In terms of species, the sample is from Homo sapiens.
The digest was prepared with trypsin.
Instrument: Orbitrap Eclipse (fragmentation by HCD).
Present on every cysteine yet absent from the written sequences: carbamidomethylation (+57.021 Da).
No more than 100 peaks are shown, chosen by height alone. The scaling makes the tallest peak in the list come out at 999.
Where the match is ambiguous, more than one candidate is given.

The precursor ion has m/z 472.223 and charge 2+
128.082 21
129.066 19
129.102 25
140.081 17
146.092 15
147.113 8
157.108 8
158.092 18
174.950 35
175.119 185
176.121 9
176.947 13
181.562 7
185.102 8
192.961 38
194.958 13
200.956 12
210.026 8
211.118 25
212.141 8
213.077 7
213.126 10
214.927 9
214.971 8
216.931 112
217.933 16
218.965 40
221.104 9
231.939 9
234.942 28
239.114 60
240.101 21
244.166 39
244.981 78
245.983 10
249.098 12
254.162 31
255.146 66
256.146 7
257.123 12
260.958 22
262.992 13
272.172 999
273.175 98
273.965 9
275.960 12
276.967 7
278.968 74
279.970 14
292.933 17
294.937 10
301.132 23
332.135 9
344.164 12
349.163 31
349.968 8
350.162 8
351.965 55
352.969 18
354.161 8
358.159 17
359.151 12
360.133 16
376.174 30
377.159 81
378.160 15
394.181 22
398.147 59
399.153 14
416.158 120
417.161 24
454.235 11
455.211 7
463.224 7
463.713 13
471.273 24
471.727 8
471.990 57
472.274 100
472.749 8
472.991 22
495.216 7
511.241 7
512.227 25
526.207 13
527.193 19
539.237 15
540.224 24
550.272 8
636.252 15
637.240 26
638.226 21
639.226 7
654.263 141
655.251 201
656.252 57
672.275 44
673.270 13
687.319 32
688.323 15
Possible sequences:
1) QQHYDPR 90%
Chemical formula: C40H58N14O13 | Explained intensity: 61% | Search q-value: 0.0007 | Stretches of unproven order: Y4-D5
Explained peaks: 272.17 (y2); 655.25 (b5-NH3); 175.12 (y1); 654.26 (b5-H2O); 416.16 (internal-HYD); 273.18 (y2 isotope); 377.16 (b3-NH3); 255.15 (y2-NH3); 239.11 (b2-H2O); 656.25 (b5-NH3 isotope); 672.28 (b5); 687.32 (y5); 254.16 (y2-H2O); 376.17 (b3-H2O); 540.22 (b4-NH3); 417.16 (internal-HYD isotope); 301.13 (internal-HY); 394.18 (b3); 240.10 (b2-NH3); 158.09 (y1-NH3); 378.16 (b3-NH3 isotope); 539.24 (b4-H2O); 688.32 (y5 isotope); 463.71 (parent-NH3(2+)); 344.16 (y5(2+)); 257.12 (b2); 176.12 (y1 isotope); 157.11 (y1-H2O); 463.22 (parent-H2O(2+))